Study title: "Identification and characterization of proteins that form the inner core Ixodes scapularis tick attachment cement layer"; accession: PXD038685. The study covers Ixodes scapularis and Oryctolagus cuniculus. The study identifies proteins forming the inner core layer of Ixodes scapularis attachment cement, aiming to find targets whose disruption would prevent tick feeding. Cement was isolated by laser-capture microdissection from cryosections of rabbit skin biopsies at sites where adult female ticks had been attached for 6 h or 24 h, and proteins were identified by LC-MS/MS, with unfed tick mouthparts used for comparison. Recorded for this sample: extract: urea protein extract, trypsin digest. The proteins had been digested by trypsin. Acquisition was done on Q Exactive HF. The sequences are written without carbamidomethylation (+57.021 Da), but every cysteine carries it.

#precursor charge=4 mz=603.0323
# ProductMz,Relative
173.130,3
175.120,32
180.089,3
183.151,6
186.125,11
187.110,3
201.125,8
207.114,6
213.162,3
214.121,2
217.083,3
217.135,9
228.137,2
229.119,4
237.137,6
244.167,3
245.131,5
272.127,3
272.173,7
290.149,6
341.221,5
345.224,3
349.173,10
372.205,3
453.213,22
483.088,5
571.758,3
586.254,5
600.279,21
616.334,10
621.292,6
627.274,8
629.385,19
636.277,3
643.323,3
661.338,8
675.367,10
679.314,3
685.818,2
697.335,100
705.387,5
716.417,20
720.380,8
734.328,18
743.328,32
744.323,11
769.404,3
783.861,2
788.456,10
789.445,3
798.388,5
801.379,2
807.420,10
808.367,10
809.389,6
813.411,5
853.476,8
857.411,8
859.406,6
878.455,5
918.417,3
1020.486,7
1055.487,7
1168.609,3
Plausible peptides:
1) EDLFRPCHSEVDVQPFYDR (0.99)
PTMs: only the fixed ones
Molecular formula: C106H153N29O34S
Calculated monoisotopic mass: 2408.0855 Da
Share of listed intensity explained: 57%
Bonds covered: 12 of 18
Species: Ixodes scapularis
Order not shown by the fragments: E1-R5, P6-C7, V13-Q14
Fragment matches: y1 (175.120) | int(DL-CO) (201.125) | a2 (217.083) | int(PF-CO) (217.135) | int(VQ) (228.137) | int(DL) (229.119) | int(PF) (245.131) | y2 (290.149) | y5(2+) (349.173) | y3 (453.213) | b9(2+) (571.758) | y4 (600.279) | b10-H2O(2+) (627.274) | b10(2+) (636.277) | b5-H2O (643.323) | b5 (661.338) | y5-H2O (679.314) | b11(2+) (685.818) | y5 (697.335) | b12-H2O(2+) (734.328) | b12(2+) (743.328) | b13-H2O(2+) (783.861) | y6-NH3 (808.367) | b7 (918.417) | b8 (1055.487)